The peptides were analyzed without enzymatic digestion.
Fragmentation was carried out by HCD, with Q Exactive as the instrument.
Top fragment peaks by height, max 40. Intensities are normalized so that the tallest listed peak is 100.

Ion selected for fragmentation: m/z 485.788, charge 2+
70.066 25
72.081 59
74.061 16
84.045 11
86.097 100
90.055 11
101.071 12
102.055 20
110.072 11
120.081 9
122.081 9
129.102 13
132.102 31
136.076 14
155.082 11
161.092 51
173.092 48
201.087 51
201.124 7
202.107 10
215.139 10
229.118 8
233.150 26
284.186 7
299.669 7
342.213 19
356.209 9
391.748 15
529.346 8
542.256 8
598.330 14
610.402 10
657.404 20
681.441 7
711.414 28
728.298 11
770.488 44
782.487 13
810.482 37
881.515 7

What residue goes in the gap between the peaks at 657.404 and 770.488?
The gap comes to 113.084. The residue that fits is leucine or isoleucine (L/I), residue mass 113.084.

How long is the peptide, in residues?
Residues: 9.

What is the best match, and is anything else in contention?
1. AELQRLVAA [99%]

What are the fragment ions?
| m/z | ion |
|---|---|
| 86.097 | Imm-L/I |
| 72.081 | Imm-V |
| 201.087 | b2 |
| 161.092 | y2 |
| 173.092 | a2 |
| 770.488 | y7 |
| 810.482 | b7 |
| 711.414 | b6 |
| 657.404 | y6 |
| 102.055 | Imm-E |
| 598.330 | b5 |
| 782.487 | a7 |
| 101.071 | Imm-Q |
| 90.055 | y1 |
| 84.045 | Imm-E-H2O |
| 356.209 | b6 2+ |
| 529.346 | y5 |
| 299.669 | b5 2+ |
| 881.515 | b8 |

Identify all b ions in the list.
b2, b5, b6, b7 and b8.

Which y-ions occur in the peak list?
y1, y2, y5, y6 and y7.

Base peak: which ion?
The identity of the m/z 86.097 peak is Imm-L/I: the immonium ion of leucine or isoleucine.